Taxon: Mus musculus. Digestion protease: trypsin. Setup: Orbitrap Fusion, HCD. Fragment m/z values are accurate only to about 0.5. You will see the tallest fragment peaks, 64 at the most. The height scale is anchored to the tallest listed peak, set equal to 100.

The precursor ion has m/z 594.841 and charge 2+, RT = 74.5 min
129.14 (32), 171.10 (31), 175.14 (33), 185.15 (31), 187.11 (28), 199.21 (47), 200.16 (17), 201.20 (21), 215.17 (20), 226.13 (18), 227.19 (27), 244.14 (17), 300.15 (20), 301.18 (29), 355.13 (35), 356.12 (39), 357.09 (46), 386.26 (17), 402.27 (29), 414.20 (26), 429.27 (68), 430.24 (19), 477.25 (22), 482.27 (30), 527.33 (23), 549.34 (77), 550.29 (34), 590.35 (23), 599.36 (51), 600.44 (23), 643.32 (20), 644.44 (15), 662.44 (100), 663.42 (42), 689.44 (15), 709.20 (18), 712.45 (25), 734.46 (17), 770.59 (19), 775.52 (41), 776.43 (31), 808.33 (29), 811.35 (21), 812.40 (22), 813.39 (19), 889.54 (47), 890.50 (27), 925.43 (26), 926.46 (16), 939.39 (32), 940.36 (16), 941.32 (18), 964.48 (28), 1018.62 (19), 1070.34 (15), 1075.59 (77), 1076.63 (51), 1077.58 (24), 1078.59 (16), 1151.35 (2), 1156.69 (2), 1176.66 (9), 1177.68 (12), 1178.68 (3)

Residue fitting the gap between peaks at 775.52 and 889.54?
Taking the difference yields 114.02, in agreement with asparagine (N), residue mass 114.04.

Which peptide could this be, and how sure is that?
1. IGENLLFNLR | secure, 99%

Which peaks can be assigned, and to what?
b2 (171.10); y1 (175.14); b3 (300.15); a4 (386.26); y3 (402.27); b4 (414.20); b5 (527.33); y4 (549.34); y4 isotope (550.29); y5 (662.44); y5 isotope (663.42); y6 (775.52); y7 (889.54); y7 isotope (890.50); y8 (1018.62); y9 (1075.59); y9 isotope (1076.63)